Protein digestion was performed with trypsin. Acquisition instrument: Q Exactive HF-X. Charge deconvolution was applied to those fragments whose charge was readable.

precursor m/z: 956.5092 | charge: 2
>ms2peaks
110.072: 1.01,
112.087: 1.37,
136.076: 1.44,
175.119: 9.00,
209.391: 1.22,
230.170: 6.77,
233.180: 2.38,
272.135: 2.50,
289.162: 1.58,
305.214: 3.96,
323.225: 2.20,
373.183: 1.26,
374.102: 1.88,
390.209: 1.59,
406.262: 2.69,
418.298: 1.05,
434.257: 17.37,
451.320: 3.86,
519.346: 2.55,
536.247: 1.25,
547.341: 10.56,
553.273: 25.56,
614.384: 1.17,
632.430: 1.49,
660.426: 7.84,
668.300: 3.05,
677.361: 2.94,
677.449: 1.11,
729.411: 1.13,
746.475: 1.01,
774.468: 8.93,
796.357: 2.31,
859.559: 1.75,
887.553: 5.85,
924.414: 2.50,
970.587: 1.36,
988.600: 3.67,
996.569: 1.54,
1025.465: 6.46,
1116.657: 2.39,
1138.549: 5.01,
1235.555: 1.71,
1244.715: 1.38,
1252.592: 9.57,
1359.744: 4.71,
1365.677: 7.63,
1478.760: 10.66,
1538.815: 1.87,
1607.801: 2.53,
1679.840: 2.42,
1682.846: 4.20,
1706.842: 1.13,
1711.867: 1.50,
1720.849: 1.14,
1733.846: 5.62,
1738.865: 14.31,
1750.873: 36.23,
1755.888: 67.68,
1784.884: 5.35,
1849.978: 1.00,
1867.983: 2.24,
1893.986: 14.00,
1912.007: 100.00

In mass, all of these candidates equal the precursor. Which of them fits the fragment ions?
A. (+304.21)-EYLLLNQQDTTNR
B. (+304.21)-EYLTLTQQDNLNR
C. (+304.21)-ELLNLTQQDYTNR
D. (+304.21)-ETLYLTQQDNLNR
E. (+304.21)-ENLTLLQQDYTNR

C: (+304.21)-ELLNLTQQDYTNR. The b and y ions that match come to 5 for A, 4 for B, 21 for C, 4 for D and 13 for E.

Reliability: very strong
Peak identities:
1912.007 parent
553.273 y4
434.257 b1
1478.760 y12
547.341 b2
1252.592 y10
175.119 y1
774.468 b4
660.426 b3
1365.677 y11
1025.465 y8
887.553 b5
1138.549 y9
1359.744 b9
305.214 tag ion
988.600 b6
668.300 y5
406.262 a1
519.346 a2
272.135 y2-NH3
924.414 y7
1116.657 b7
796.357 y6
859.559 a5
1235.555 y10-NH3
390.209 y3
289.162 y2
632.430 a3
136.076 Imm-Y
1244.715 b8
112.087 Imm-R-NH3
970.587 b6-H2O
373.183 y3-NH3
536.247 y4-NH3
746.475 a4